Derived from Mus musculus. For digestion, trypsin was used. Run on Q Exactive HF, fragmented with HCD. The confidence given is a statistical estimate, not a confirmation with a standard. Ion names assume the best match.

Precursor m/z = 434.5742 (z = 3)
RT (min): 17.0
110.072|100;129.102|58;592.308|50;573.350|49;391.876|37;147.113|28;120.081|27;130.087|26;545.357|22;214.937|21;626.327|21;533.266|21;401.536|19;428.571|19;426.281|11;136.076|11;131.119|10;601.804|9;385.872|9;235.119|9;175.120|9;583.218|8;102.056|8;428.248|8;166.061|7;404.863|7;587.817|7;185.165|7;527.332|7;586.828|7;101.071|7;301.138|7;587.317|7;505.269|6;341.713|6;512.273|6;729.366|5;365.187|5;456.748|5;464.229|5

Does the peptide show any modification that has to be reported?
No, there is none to report.

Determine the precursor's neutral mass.
Multiplying (m/z − 1.00728) by 3 gives a neutral mass of 1300.701 Da.

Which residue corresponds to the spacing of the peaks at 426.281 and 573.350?
The residue matching the gap of 147.069 is phenylalanine (F), residue mass 147.068.

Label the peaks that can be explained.
m/z 147.11: y1 +K
m/z 505.27: y4 +DRS
m/z 592.31: y5 +S
m/z 729.37: y6 +H
m/z 365.19: y6++
m/z 426.28: b4
m/z 573.35: b5 +F
m/z 129.10: y1-H2O
m/z 130.09: y1-NH3
m/z 545.36: a5
m/z 428.57: precursor-H2O+++
m/z 110.07: imm. H
m/z 120.08: imm. F

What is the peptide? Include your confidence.
RVGLFHSDRSK
Confidence in the match: 0.99

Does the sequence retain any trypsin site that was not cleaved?
Cleavage did not occur after R1 and R9; the total is 2.

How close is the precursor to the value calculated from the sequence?
The calculated m/z is 434.5739, so the error is +0.6 ppm.

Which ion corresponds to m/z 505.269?
It is y4 at m/z 505.269: the last 4 residues (DRSK), charge 1+.